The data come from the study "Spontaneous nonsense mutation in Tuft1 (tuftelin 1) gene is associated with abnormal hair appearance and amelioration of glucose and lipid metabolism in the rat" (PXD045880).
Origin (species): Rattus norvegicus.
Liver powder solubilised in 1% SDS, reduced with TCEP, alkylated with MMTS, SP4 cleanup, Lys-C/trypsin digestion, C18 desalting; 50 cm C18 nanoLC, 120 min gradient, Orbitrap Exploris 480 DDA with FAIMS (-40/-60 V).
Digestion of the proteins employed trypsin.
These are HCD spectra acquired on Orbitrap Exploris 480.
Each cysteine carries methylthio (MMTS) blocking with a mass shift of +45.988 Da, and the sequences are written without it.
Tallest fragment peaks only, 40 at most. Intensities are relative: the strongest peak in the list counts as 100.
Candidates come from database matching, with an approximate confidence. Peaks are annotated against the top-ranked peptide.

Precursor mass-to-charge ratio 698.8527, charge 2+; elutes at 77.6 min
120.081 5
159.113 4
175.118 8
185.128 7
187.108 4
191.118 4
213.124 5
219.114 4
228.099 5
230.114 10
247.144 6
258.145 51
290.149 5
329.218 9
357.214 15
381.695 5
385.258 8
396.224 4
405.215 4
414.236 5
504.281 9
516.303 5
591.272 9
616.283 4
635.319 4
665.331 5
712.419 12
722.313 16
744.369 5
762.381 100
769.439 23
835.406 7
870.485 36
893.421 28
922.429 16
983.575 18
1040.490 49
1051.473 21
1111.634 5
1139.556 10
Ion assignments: y6 at 665.331, y7 at 762.381, y7²⁺ at 381.695, y8 at 893.421, y9 at 1040.490, y10 at 1139.556, b3 at 258.145, b4 at 357.214, b5 at 504.281, b6 at 635.319, y7-H2O at 744.369, a4 at 329.218, int(TQ) at 230.114, int(VF) at 247.144, imm(F) at 120.081
Sequences that fit:
1) SGLVFMPGTTQMK (fairly confident)
Monoisotopic mass: 1395.6890 Da | Error: +1.3 ppm | Bond coverage: 5 of 12 | Measured neutral mass: 1395.691 Da | Order not shown by the fragments: S1-L3, G8-K13
Further peaks fit a co-eluting peptide: LATQLTGPVMPIR (2+, m/z 698.90): y1 at 175.118, b2 at 185.128, y3 at 385.258, b4 at 414.236, y6 at 712.419, y7 at 769.439, y8 at 870.485, y9 at 983.575, y10 at 1111.634